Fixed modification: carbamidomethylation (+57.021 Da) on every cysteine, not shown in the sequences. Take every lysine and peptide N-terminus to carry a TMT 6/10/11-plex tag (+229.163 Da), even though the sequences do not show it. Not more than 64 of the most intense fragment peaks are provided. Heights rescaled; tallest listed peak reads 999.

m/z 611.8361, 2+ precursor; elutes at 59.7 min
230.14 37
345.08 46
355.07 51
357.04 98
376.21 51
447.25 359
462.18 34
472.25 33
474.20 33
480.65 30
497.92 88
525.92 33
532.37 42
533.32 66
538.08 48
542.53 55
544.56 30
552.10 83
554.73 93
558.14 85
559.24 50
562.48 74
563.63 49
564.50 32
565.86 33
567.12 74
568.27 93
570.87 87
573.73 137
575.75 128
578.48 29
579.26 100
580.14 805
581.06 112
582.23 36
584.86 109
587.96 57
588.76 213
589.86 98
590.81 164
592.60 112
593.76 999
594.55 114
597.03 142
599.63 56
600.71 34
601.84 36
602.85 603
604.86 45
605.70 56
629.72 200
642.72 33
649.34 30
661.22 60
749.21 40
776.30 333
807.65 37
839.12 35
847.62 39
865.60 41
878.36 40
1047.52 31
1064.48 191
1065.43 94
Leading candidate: DSQTDAK
Est. probability: 0.80
Could also be: none found
Fragment matches:
| m/z | ion |
|---|---|
| 345.08 | b1 |
| 376.21 | y1 |
| 447.25 | y2 |
| 532.37 | a3 |
| 562.48 | y3 |
| 602.85 | precursor-18^2+ |
| 661.22 | b4 |
| 776.30 | b5 |
| 878.36 | y6 |

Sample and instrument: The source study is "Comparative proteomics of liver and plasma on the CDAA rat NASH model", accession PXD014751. The origin of the sample is Rattus norvegicus. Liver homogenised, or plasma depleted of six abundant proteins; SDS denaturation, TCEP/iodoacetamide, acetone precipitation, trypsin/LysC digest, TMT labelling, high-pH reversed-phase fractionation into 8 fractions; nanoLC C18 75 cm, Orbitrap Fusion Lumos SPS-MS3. Conditions of this sample: strain: Han Wistar (RjHan:WI); time: 12 weeks on diet; diet: CDAA and CSAA animals mixed in one TMT plex. Digest: trypsin. Mass spectrometer: Orbitrap Fusion Lumos. Fragmentation method: CID. Low-resolution MS/MS; allow 0.5 m/z on fragment masses.